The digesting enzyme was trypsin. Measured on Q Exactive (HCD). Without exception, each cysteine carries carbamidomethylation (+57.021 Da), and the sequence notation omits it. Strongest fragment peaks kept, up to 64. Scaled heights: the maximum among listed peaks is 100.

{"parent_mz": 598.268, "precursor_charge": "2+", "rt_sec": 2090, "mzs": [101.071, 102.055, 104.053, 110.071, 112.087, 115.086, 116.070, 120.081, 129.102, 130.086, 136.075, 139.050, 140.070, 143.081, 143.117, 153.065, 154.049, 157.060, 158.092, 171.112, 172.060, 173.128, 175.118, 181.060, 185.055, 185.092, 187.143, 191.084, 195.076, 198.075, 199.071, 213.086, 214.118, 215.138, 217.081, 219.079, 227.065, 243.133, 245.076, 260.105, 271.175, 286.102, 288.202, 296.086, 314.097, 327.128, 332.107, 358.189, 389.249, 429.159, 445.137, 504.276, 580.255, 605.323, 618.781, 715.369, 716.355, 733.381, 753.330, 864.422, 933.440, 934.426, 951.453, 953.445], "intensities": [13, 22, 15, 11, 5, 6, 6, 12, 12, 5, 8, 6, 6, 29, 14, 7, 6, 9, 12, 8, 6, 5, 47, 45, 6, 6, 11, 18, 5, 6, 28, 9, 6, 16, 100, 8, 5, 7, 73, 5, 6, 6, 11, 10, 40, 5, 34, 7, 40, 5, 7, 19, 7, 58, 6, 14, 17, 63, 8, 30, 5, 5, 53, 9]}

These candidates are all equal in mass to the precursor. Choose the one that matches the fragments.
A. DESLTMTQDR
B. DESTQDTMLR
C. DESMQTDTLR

C. b and y ions matched to peaks: 5 for A, 6 for B and 10 for C.

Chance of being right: 99%
Matched peaks: 101.071 -> Imm-Q | 102.055 -> Imm-E | 104.053 -> Imm-M | 112.087 -> Imm-R-NH3 | 158.092 -> y1-NH3 | 175.118 -> y1 | 187.143 -> int(TL-CO) | 191.084 -> int(SM-CO) | 215.138 -> int(TL) | 217.081 -> a2 | 219.079 -> int(SM) | 227.065 -> b2-H2O | 245.076 -> b2 | 260.105 -> int(MQ) | 271.175 -> y2-NH3 | 288.202 -> y2 | 314.097 -> b3-H2O | 332.107 -> b3 | 358.189 -> y6-H2O++ | 389.249 -> y3 | 445.137 -> b4-H2O | 504.276 -> y4 | 605.323 -> y5 | 715.369 -> y6-H2O | 716.355 -> y6-NH3 | 733.381 -> y6 | 864.422 -> y7 | 933.440 -> y8-H2O | 934.426 -> y8-NH3 | 951.453 -> y8